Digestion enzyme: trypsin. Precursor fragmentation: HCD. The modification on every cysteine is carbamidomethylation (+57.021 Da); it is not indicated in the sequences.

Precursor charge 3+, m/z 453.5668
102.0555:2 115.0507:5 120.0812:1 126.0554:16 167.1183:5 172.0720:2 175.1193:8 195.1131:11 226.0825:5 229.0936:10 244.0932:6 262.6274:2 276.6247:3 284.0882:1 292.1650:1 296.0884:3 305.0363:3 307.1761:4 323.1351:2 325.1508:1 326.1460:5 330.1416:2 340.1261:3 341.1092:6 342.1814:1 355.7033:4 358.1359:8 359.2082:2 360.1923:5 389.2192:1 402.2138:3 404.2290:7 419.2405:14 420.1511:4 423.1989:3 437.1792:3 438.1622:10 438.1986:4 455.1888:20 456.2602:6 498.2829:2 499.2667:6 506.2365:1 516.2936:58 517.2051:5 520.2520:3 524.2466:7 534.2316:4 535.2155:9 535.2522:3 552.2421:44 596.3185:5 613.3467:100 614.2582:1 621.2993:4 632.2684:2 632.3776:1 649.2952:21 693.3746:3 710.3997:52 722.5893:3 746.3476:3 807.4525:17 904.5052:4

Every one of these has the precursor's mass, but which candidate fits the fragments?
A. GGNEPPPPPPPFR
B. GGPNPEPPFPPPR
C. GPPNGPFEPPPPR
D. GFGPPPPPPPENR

Selected: A, GGNEPPPPPPPFR.

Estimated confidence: high, 99%
Assignments:
* 102.0555 = Imm-E
* 115.0507 = b2
* 120.0812 = Imm-F
* 167.1183 = int PP-CO
* 172.0720 = int GN
* 175.1193 = y1
* 195.1131 = int PP
* 226.0825 = int NE-H2O
* 229.0936 = b3
* 244.0932 = int NE
* 292.1650 = int PPP
* 307.1761 = y5^2
* 330.1416 = a4
* 340.1261 = b4-H2O
* 341.1092 = b4-NH3
* 342.1814 = int PPF
* 355.7033 = y6^2
* 358.1359 = b4
* 389.2192 = int PPPP
* 402.2138 = y3-NH3
* 404.2290 = y7^2
* 419.2405 = y3
* 437.1792 = b5-H2O
* 438.1622 = b5-NH3
* 438.1986 = int NEPP
* 455.1888 = b5
* 498.2829 = y4-H2O
* 499.2667 = y4-NH3
* 516.2936 = y4
* 524.2466 = a6
* 534.2316 = b6-H2O
* 535.2155 = b6-NH3
* 552.2421 = b6
* 596.3185 = y5-NH3
* 613.3467 = y5
* 621.2993 = a7
* 632.2684 = b7-NH3
* 649.2952 = b7
* 693.3746 = y6-NH3
* 710.3997 = y6
* 746.3476 = b8
* 807.4525 = y7
* 904.5052 = y8